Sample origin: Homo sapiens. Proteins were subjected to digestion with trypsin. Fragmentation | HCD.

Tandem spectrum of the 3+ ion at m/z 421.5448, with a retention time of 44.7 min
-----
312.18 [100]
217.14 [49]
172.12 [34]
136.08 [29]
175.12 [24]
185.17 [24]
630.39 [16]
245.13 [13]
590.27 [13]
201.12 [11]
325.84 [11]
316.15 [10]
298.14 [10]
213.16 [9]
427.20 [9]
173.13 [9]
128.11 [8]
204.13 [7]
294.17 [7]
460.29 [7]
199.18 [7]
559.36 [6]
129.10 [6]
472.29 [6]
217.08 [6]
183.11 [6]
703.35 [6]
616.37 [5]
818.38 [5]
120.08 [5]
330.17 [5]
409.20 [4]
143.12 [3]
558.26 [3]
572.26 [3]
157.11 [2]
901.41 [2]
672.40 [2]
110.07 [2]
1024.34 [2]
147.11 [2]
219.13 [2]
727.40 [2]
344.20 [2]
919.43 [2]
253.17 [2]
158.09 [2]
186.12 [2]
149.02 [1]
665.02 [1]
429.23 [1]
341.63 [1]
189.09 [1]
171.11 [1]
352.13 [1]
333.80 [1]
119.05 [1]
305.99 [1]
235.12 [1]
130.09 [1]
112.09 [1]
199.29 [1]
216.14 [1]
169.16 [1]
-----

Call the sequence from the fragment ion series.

A precursor at m/z 421.5448 with charge 3+ means a neutral mass of 1261.613 Da.

y ions read from the C-terminal end; the starting point is water plus a proton (19.018):
y1 175.12: +156.10 = R
y2 312.18: +137.06 = H
y3 427.20: +115.02 = a mass that would fit D
y4 590.27: +163.07 = Y
y5 703.35: +113.08 = L/I
y6 818.38: +115.03 = D
y7 919.43: +101.05 = T
Taking the last y ion from MH+ leaves 343.19 = a gap (residues unknown)

b ions: N-terminus first, starting mass one proton (1.007):
b2 245.13: +244.12 = a gap that may be F + P, or L/I + M (this step gives no order)
b3 344.20: +99.07 = V

Result: (244.12 Da)VTDLY(115.02 Da)HR, incomplete where a mass is shown. Any L could be I.

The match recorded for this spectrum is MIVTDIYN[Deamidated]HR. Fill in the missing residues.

244.12 Da is MI, whose residues add up to 244.125.
115.02 Da is N[Deamidated], whose residues add up to 115.027.
Whole peptide: calculated 1261.613 Da, measured 1261.613.

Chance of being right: 0.99
Marked peaks: 110.07: H immonium, 112.09: R-NH3 immonium, 136.08: Y immonium, 157.11: y1-H2O, 158.09: y1-NH3, 173.13: int(VT-CO), 175.12: y1, 183.11: int(VT-H2O), 185.17: int(IV-CO), 189.09: int(TD-CO), 201.12: int(VT), 213.16: int(IV), 217.08: int(TD), 217.14: a2, 245.13: b2, 294.17: y2-H2O, 298.14: int(VTD-H2O), 312.18: y2, 316.15: int(VTD), 330.17: int(TDI), 344.20: b3, 409.20: y3-H2O, 427.20: y3, 429.23: int(IVTD), 572.26: y4-H2O, 590.27: y4, 703.35: y5, 818.38: y6, 919.43: y7